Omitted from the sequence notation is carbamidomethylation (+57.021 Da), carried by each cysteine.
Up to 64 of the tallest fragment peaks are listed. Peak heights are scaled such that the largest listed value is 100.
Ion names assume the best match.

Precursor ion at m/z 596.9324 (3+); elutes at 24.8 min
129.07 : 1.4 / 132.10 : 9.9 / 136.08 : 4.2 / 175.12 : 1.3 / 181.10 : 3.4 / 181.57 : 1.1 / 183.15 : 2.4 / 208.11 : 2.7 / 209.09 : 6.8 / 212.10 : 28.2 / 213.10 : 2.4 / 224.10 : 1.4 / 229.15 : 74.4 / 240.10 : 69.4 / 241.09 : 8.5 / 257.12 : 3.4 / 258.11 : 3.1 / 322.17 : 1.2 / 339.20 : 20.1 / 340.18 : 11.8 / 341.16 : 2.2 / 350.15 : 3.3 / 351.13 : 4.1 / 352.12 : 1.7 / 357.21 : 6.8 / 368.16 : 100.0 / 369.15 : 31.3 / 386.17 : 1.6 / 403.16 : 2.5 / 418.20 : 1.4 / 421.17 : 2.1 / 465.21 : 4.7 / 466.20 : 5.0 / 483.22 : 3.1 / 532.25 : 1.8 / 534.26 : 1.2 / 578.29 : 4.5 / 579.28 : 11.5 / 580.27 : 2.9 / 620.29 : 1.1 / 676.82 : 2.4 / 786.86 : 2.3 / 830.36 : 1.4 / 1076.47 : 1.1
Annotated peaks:
y1	175.12
y4	418.20
y5	532.25
y12²⁺	676.82
y14²⁺	786.86
y5-NH3²⁺	258.11
b10-H2O	1076.47
Imm-Y	136.08
Leading candidate: ESGYNTRATNYNAGDR [90%]
PTMs: none | Molecular formula: C72H109N25O29 | Precursor mass error: -3.9 ppm | Matched intensity: 4% | Bond coverage: 5 of 15 | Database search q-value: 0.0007 | Organism: Homo sapiens | Precursor neutral mass: 1787.775 Da | Order not fixed by the main ion series: E1-S2, G3-Y4, N5-Y11, A13-D15

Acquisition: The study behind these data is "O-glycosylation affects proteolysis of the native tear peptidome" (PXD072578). Sample from Homo sapiens. Recorded for this sample: material: tear fluid; extract: endogenous peptides (10 kDa filtrate). No protease was used to prepare these peptides. Mass spectrometer: Orbitrap Eclipse. Fragmentation method: HCD.